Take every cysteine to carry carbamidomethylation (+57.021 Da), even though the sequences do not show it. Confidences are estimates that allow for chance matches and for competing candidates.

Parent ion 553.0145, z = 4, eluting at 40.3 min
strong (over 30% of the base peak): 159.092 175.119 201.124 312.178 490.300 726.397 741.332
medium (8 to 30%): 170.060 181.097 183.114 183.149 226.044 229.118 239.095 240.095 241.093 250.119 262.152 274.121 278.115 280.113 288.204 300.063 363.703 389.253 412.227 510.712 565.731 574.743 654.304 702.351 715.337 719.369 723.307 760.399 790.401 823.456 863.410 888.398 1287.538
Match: WSPHHNCTQVATANDTTLR
Posterior probability: 99%
Other contenders: none close
Modified residues: only the fixed ones; Monoisotopic mass: 2208.0130 Da; Precursor error: +7.2 ppm; Explained intensity: 35%; Cleavages seen: 9 of 18; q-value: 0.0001; Protein match: EARP and GARP complex-interacting protein 1 (EIPR1, Q53HC9); Residues: 192-210; Organism: Homo sapiens
Interpreted peaks: y1 (175.12); y2 (288.20); y3 (389.25); y4 (490.30); y6 (719.37); y7 (790.40); b2 (274.12); b8++ (510.71); b9++ (574.74); y6-NH3 (702.35); b6-H2O (741.33); b9-H2O++ (565.73); imm. W (159.09)

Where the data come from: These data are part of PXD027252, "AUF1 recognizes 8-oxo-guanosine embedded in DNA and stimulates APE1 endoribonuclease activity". Organism of origin: Homo sapiens. Proteins were subjected to digestion with trypsin. Fragmentation: HCD; instrument: Q Exactive.